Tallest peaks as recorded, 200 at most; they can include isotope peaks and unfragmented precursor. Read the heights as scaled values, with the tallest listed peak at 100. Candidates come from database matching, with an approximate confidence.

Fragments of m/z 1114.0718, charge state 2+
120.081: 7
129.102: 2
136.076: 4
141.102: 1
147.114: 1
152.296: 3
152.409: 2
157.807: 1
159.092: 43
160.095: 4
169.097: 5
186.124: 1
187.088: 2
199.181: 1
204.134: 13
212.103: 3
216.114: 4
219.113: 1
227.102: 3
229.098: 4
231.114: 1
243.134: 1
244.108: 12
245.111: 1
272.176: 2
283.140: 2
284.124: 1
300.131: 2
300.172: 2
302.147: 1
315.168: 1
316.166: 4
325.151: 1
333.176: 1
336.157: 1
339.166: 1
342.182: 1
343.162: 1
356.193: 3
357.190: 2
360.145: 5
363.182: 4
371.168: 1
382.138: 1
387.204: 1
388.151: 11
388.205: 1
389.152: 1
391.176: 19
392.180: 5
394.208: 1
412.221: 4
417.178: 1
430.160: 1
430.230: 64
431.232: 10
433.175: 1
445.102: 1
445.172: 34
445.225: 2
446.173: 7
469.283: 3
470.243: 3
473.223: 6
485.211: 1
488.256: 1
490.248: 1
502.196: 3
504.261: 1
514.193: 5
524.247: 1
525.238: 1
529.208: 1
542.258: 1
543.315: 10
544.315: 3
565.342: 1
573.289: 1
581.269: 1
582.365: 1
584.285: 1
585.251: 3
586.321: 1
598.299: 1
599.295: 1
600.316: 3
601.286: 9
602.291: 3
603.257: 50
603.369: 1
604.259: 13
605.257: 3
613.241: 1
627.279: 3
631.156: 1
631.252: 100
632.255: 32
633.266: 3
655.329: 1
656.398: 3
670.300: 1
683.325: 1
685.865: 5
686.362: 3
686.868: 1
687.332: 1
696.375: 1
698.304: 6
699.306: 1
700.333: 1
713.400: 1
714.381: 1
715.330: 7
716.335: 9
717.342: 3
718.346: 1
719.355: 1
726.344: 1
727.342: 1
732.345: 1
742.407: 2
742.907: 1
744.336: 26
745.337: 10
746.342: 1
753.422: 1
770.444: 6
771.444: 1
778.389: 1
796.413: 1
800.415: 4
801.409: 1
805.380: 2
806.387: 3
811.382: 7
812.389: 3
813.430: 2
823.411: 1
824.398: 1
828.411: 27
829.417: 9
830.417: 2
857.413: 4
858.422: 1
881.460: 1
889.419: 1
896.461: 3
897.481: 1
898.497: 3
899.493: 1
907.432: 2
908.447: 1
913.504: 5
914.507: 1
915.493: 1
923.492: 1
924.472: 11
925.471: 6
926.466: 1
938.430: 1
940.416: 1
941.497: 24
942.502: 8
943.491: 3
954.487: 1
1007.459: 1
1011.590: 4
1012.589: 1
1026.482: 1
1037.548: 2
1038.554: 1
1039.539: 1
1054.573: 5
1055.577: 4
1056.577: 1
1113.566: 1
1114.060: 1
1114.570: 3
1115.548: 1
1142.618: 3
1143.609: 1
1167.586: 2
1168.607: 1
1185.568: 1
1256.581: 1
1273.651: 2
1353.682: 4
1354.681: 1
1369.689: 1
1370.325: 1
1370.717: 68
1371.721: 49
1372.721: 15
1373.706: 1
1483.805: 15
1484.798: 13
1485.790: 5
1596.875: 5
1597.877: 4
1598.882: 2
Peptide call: [Gln->pyro-Glu]-QEFGWIIPMMLQNLLPEGK
Chance of being right: 99%
Formula: C104H159N23O27S2
Theoretical neutral mass: 2226.1217 Da
Error: +3.3 ppm
Backbone bonds with an ion: 16 of 18
Residues whose order the peaks leave open: Q1-F3
Fragment annotation: 147.114 y1, 204.134 y2, 333.176 y3, 430.230 y4, 543.315 y5, 656.398 y6, 770.444 y7, 898.497 y8, 1011.590 y9, 1142.618 y10, 1273.651 y11, 1370.717 y12, 685.865 y12++, 1483.805 y13, 742.407 y13++, 1596.875 y14, 388.151 b3, 445.172 b4, 631.252 b5, 744.336 b6, 857.413 b7, 954.487 b8, 129.102 y1-H2O, 186.124 y2-H2O, 315.168 y3-H2O, 412.221 y4-H2O, 753.422 y7-NH3, 881.460 y8-NH3, 1353.682 y12-NH3, 613.241 b5-H2O, 417.178 a4, 603.257 a5, 216.114 int. GW-CO, 227.102 int. PE, 244.108 int. GW, 272.176 int. WI-CO, 284.124 int. PEG, 300.172 int. WI, 342.182 int. IPM, 356.193 int. LQN, 357.190 int. GWI, 391.176 int. FGW, 473.223 int. IPMM, 504.261 int. FGWI, 601.286 int. PMMLQ, 715.330 int. PMMLQN, 120.081 imm. F, 159.092 imm. W, 160.095 imm. W M+1, 245.111 int. GW M+1, 389.152 b3 M+1, 392.180 int. FGW M+1, 431.232 y4 M+1, 446.173 b4 M+1, 544.315 y5 M+1, 602.291 int. PMMLQ M+1, 604.259 a5 M+1, 605.257 a5 M+2, 632.255 b5 M+1, 686.362 y12++ M+1, 686.868 y12++ M+2, 742.907 y13++ M+1, 745.337 b6 M+1, 746.342 b6 M+2, 771.444 y7 M+1, 858.422 b7 M+1, 899.493 y8 M+1, 1012.589 y9 M+1, 1354.681 y12-NH3 M+1, 1371.721 y12 M+1, 1372.721 y12 M+2, 1484.798 y13 M+1, 1485.790 y13 M+2, 1597.877 y14 M+1, 1598.882 y14 M+2

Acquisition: Sample from Mus musculus. The sample: strain: C57BL/10J; extract: SDS lysate, MED FASP LysC and trypsin digest. The proteins underwent trypsin digestion. The instrument in this experiment was Q Exactive HF; ions were fragmented by HCD.